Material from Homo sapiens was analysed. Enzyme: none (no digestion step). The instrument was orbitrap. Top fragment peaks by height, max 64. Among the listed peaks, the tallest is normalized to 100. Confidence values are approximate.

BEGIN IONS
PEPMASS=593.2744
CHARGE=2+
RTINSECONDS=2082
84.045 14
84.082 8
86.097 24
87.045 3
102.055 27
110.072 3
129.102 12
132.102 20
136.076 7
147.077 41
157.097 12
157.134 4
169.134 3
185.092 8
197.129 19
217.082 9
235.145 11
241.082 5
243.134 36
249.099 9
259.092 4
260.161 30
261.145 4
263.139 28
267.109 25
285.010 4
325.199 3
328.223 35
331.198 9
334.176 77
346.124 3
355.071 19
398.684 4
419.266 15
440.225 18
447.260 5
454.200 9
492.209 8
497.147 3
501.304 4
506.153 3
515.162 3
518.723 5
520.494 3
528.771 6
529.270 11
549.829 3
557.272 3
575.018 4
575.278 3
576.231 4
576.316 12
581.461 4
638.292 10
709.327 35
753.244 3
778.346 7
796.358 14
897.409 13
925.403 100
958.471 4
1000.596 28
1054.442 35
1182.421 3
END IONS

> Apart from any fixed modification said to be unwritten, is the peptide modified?
No, none.

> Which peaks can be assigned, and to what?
{"b9+": 925.403, "y2-H2O+": 243.134, "b10+": 1054.442, "b7+": 709.327, "E immonium": 102.055, "L/I immonium": 86.097, "y1+": 132.102, "b4+": 440.225, "E-H2O immonium": 84.045, "b8+": 796.358, "a9+": 897.409, "int. PRDPGD": 638.292, "b9-H2O++": 454.200, "b8-H2O+": 778.346, "b10-H2O++": 518.723, "b8++": 398.684, "y2+": 261.145, "b3+": 325.199, "int. SEE": 346.124}

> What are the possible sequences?
APRDPGDSEEL (confidence 99%)